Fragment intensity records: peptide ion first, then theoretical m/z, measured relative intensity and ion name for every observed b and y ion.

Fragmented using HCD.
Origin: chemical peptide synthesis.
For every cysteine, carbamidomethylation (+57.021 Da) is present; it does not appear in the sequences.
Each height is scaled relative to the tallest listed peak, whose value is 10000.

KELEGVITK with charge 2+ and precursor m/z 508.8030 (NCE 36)
147.113 (5639) [y1+]
248.160 (10000) [y2+]
258.145 (2000) [b2+]
361.245 (4911) [y3+]
371.229 (4729) [b3+]
435.750 (364) [b8++]
444.755 (182) [y8++]
460.313 (728) [y4+]
500.271 (3819) [b4+]
517.334 (3819) [y5+]
557.293 (1273) [b5+]
646.377 (3275) [y6+]
656.361 (5639) [b6+]
759.461 (7274) [y7+]
769.445 (2183) [b7+]
870.493 (1637) [b8+]
888.504 (6550) [y8+]

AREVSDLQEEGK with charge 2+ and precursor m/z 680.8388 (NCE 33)
147.113 (1801) [y1+]
204.134 (7202) [y2+]
228.146 (600) [b2+]
329.661 (300) [b6++]
333.177 (2900) [y3+]
357.188 (500) [b3+]
386.203 (1000) [b7++]
450.233 (600) [b8++]
456.257 (800) [b4+]
462.219 (2300) [y4+]
514.754 (600) [b9++]
543.289 (700) [b5+]
590.278 (700) [y5+]
658.315 (10000) [b6+]
703.362 (2100) [y6+]
771.400 (3799) [b7+]
818.389 (300) [y7+]
899.458 (4900) [b8+]
905.421 (900) [y8+]
1004.490 (400) [y9+]
1028.501 (4399) [b9+]
1133.532 (600) [y10+]
1157.543 (4099) [b10+]
1214.565 (1801) [b11+]

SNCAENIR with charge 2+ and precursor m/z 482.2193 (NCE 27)
175.119 (1801) [y1+]
202.082 (5400) [b2+]
288.203 (600) [y2+]
362.113 (2000) [b3+]
381.682 (4600) [y6++]
402.246 (2700) [y3+]
438.703 (1200) [y7++]
531.289 (6899) [y4+]
602.326 (8701) [y5+]
762.356 (10000) [y6+]

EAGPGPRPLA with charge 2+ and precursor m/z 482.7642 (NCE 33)
201.087 (600) [b2+]
258.108 (200) [b3+]
277.176 (6899) [y5++]
305.687 (500) [y6++]
354.214 (6201) [y7++]
382.724 (1600) [y8++]
456.293 (5801) [y4+]
553.346 (9600) [y5+]
610.367 (10000) [y6+]
707.420 (3401) [y7+]
764.441 (3899) [y8+]
835.478 (300) [y9+]

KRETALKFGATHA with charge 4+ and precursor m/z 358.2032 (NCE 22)
227.114 (2727) [y2+]
302.148 (4546) [y6++]
325.531 (909) [b8+++]
328.162 (1818) [y3+]
366.195 (2727) [y7++]
399.199 (1818) [y4+]
414.259 (1818) [b7++]
422.737 (3635) [y8++]
434.570 (5454) [y12+++]
447.586 (1818) [b12+++]
456.220 (10000) [y5+]
458.256 (3635) [y9++]
508.780 (909) [y10++]
602.346 (909) [b11++]
603.289 (3635) [y6+]
699.415 (1818) [b6+]